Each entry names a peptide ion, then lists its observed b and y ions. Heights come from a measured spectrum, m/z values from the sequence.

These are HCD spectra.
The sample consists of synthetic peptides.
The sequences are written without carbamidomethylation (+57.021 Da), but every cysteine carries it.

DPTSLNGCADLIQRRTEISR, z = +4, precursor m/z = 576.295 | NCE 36
175.119	12	y1
213.087	19	b2
314.135	13	b3
375.235	2	y3
381.217	2	y6^2
401.167	3	b4
424.590	27	y10^3
459.267	1	y7^2
486.611	2	y12^3
514.251	2	b5
523.297	2	y8^2
539.955	8	y13^3
558.962	49	y14^3
596.976	79	y15^3
605.325	4	y5
634.671	47	y16^3
636.381	21	y10^2
663.681	100	y17^3
681.009	5	b18^3
693.894	3	y11^2
697.364	66	y18^3
729.413	2	y12^2
729.715	4	y19^3
809.428	3	y13^2
837.939	11	y14^2
894.960	13	y15^2

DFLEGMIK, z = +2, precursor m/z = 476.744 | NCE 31
147.113	15	y1
260.197	18	y2
263.103	42	b2
345.696	2	y6^2
376.187	4	b3
391.237	4	y3
448.259	33	y4
577.301	56	y5
690.385	100	y6

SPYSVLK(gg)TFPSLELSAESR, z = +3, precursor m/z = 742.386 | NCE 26
175.119	6	y1
185.092	15	b2
348.155	14	b3
391.194	9	y3
435.187	5	b4
462.231	16	y4
496.256	8	y9^2
534.256	18	b5
544.783	85	y10^2
549.263	48	y5
569.301	10	b9^2
617.827	4	b10^2
618.317	19	y11^2
647.340	23	b6
662.347	47	y6
717.885	4	b12^2
782.406	7	b13^2
789.910	11	y13^2
791.389	46	y7
838.948	5	b14^2
846.452	21	y14^2
889.478	15	b7
895.986	7	y15^2
904.473	23	y8
939.502	17	y16^2
990.525	13	b8
991.505	34	y9
1021.034	13	y17^2
1088.558	100	y10
1137.594	24	b9
1235.627	7	y11
1336.674	8	y12

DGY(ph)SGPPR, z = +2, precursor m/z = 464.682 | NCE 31
173.056	13	b2
175.119	21	y1
272.172	16	y2
369.224	41	y3
416.085	21	b3
426.246	59	y4
513.278	100	y5
756.308	19	y6

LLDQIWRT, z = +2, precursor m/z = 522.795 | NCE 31
120.066	3	y1
227.175	18	b2
276.167	7	y2
342.202	6	b3
462.246	24	y3
470.261	5	b4
575.330	20	y4
703.389	26	y5
818.416	100	y6
931.500	22	y7